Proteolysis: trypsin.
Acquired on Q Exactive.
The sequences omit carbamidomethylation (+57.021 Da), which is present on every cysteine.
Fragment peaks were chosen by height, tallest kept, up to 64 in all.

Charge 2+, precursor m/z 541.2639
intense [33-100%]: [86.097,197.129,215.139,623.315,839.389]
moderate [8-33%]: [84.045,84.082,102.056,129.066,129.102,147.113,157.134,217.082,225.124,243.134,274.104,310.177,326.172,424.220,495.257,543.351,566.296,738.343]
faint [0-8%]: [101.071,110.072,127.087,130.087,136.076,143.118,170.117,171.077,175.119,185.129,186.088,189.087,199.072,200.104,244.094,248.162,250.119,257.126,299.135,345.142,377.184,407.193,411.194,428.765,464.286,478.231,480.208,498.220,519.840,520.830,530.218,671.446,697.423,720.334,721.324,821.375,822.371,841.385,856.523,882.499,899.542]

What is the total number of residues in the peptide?
It contains 10 residues.

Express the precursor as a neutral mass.
Applying (m/z − 1.00728) × 2 yields 1080.513 Da.

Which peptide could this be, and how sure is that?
{"EITDGAANYK": 0.99}

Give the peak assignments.
215.139 a2 | 86.097 immonium L/I | 623.315 y6 | 839.389 y8 | 738.343 y7 | 495.257 y4 | 129.102 y1-H2O | 310.177 y2 | 424.220 y3 | 129.066 int GA | 217.082 int TD | 326.172 b3-H2O | 243.134 b2 | 225.124 b2-H2O | 147.113 y1 | 84.045 immonium E-H2O | 84.082 immonium K-NH3 | 274.104 int TDG | 566.296 y5 | 102.056 a1 | 189.087 int TD-CO | 136.076 immonium Y | 407.193 y3-NH3 | 720.334 y7-H2O | 186.088 int AN | 101.071 int GA-CO | 478.231 y4-NH3 | 130.087 y1-NH3 | 498.220 b5-H2O | 199.072 int TD-H2O | 822.371 y8-NH3 | 244.094 int DGA | 345.142 int TDGA | 821.375 y8-H2O | 257.126 int AAN | 200.104 int GAA | 411.194 y8-H2O^2

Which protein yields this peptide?
Inorganic pyrophosphatase (ppa, A0AA89CEQ0, Burkholderia cepacia), residues 165 to 174 (shared; other genes: 1).

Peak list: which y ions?
y1, y2, y3, y4, y5, y6, y7 and y8.